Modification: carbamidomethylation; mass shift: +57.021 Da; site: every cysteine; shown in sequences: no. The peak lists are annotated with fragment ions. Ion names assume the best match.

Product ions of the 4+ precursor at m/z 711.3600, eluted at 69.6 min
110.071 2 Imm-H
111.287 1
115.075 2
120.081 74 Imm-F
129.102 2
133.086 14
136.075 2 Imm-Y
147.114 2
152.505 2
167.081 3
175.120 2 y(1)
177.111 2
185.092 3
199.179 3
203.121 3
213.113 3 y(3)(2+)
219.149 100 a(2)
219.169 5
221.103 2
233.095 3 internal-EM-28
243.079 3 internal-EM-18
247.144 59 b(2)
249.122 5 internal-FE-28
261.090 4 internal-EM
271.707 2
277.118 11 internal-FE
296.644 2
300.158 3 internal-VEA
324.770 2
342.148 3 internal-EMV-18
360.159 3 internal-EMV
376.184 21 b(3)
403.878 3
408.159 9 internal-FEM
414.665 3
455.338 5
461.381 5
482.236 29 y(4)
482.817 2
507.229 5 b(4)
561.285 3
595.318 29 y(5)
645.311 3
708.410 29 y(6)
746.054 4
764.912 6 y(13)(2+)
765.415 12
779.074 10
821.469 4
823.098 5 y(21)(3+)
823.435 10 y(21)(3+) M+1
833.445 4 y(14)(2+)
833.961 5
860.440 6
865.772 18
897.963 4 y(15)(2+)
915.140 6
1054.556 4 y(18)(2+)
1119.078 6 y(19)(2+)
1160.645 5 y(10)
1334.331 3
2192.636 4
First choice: VFEMVEALQ[+0.9840]EHPRDPNQILIGYSR
Estimated confidence: 98%
Competing matches: n/a
Formula: C126H196N34O39S
Theoretical neutral mass: 2841.4120 Da
Precursor mass error: -0.4 ppm
Bond coverage: 14 of 23
Taxon: Homo sapiens
Order taken from the database: V1-F2, A7-Q9, P12-D14, P15-I18, Y22-S23

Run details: The material is from Homo sapiens. Cleavage enzyme: trypsin. The fragmentation method was HCD.